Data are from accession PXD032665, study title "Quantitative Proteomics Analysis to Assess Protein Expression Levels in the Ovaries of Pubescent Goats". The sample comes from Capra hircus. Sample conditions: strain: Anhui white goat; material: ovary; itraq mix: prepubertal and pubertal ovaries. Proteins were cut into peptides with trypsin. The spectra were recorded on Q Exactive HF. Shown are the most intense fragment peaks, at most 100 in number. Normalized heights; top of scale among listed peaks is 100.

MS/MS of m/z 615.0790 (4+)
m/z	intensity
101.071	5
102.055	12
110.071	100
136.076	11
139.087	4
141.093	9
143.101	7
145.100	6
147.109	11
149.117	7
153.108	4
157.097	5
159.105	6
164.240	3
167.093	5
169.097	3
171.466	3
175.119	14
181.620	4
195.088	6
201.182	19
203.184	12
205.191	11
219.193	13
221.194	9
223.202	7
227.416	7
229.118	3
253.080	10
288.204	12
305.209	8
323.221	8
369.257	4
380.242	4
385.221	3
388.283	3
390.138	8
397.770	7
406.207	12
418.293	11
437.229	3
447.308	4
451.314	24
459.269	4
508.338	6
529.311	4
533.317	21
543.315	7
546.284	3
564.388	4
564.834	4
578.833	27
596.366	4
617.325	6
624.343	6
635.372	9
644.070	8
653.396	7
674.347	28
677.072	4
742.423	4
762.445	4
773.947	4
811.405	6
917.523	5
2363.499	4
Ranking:
  [iTRAQ8plex]-LDLRDPAALFETHGAEEIR | secure
Theoretical neutral mass: 2456.2966 Da | Bond coverage: 12 of 18 | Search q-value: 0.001 | Protein's organism: Capra hircus | Measured neutral mass: 2456.287 Da | Stretches of unproven order: L3-D5, P6-A7, F10-T12
Peak assignments:
- Imm-E, 102.055
- Imm-H, 110.071
- int(HG-CO), 167.093
- int(PA), 169.097
- y1, 175.119
- int(HG), 195.088
- int(DL), 229.118
- y2, 288.204
- intact tag, 305.209
- int(DLR), 385.221
- y7^2, 406.207
- b1, 418.293
- b5^2, 459.269
- b2, 533.317
- b7^2, 543.315
- y4, 546.284
- b8^2, 578.833
- y5, 617.325
- b9^2, 635.372
- y6, 674.347
- y7, 811.405
- b5, 917.523